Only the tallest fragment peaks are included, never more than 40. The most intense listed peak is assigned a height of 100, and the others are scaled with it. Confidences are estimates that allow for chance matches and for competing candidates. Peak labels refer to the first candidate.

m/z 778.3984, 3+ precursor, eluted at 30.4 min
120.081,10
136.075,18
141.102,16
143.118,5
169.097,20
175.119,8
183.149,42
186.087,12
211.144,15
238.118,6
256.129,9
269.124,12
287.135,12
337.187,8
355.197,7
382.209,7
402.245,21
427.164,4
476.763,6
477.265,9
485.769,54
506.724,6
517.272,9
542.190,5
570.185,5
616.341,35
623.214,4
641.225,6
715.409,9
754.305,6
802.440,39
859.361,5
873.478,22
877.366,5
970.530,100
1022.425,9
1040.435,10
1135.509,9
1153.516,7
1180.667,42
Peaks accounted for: 970.530 = y9, 485.769 = y9^2+, 183.149 = internal IP-28, 1180.667 = y11, 802.440 = y7, 616.341 = y5, 873.478 = y8, 402.245 = y3, 169.097 = internal PA, 136.075 = immonium Y, 141.102 = internal PA-28, 211.144 = internal IP, 186.087 = b2, 287.135 = b3, 269.124 = b3-18, 1040.435 = b10, 1022.425 = b10-18, 256.129 = internal PAS, 1135.509 = b11-18, 517.272 = y4, 715.409 = y6, 175.119 = y1, 382.209 = b4-18, 355.197 = internal PASV, 1153.516 = b11, 238.118 = internal PAS-18, 476.763 = y9-18^2+, 859.361 = b9-18, 877.366 = b9
Likeliest peptide: GQTIADSM[+15.9949]GYIPLPASVVDQVR (near certain, 99%)
Modified residues: oxidation on M8
Calculated mass: 2332.1733 Da
Share of listed intensity explained: 89%
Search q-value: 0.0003
Precursor neutral mass: 2332.173 Da
Order taken from the database: G1-Q2, I4-G9, P12-L13, Q20-V21

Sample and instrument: Conditions of this sample: material: biological traces on historical clothing; extract: SDS-PAGE single band, trypsin digest. Proteins were subjected to digestion with trypsin. Data acquired on Orbitrap Astral.